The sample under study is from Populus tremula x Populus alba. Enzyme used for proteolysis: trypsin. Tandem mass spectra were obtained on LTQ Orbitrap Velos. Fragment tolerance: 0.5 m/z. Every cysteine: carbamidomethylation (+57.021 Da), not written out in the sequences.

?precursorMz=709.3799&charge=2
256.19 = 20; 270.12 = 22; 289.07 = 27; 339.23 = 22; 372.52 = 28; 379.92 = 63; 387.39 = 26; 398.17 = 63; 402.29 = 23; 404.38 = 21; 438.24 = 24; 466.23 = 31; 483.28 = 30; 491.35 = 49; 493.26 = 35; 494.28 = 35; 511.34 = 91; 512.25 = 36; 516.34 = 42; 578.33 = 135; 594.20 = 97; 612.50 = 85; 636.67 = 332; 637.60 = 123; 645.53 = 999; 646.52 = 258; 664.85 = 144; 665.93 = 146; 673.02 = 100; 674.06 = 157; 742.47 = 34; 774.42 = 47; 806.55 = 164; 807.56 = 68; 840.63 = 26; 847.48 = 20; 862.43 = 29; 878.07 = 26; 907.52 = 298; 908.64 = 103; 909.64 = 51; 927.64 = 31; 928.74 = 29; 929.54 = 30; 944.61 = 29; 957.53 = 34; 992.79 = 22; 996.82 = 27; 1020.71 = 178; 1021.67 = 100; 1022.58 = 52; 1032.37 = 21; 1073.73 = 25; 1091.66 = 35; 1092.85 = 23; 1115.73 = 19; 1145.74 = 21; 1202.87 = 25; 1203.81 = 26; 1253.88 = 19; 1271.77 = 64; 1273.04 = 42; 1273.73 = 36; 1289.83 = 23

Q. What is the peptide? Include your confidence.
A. GAPTALTIDSSSAVK (99%)

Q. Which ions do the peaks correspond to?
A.
645.53 y13^2
636.67 y13-18^2
907.52 y9
1020.71 y10
806.55 y8
578.33 y6
908.64 y9 13C
1021.67 y10 13C
594.20 b7-18
511.34 b6
612.50 b7
807.56 y8 13C
398.17 b5
491.35 y5
512.25 b6 13C
493.26 b6-18
1091.66 y11
927.64 b10
483.28 a6
840.63 b9
387.39 y4-17
1092.85 y11 13C
1289.83 y13
404.38 y4
1253.88 b14-18

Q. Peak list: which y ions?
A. y4, y5, y6, y8, y9, y10, y11 and y13.

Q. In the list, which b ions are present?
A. b5, b6, b7, b9 and b10.